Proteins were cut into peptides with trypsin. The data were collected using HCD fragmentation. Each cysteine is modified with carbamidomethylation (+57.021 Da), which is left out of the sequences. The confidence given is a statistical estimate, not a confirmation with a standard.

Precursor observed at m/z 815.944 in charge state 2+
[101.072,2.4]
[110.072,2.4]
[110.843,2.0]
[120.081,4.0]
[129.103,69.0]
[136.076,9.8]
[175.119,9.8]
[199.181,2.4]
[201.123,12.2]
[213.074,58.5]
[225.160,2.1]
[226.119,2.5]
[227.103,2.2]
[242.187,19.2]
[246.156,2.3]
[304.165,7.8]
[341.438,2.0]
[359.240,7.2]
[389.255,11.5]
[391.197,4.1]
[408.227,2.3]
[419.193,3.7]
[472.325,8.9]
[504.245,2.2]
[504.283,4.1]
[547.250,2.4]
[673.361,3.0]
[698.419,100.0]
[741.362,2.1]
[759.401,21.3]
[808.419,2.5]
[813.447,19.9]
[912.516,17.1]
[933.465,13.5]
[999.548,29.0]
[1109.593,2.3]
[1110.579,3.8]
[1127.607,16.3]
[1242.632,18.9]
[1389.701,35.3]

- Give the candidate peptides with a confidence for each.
  - IKFDQSVDPEIIAR (99%)

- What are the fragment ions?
  101.07,imm(Q)
120.08,imm(F)
175.12,y1
225.16,b2-NH3
227.10,PE internal
242.19,b2
246.16,y2
359.24,y3
389.26,b3
391.20,KFD internal
472.33,y4
504.28,b4
698.42,y6
759.40,y13^2
813.45,y7
912.52,y8
933.47,b8
999.55,y9
1109.59,y10-H2O
1110.58,y10-NH3
1127.61,y10
1242.63,y11
1389.70,y12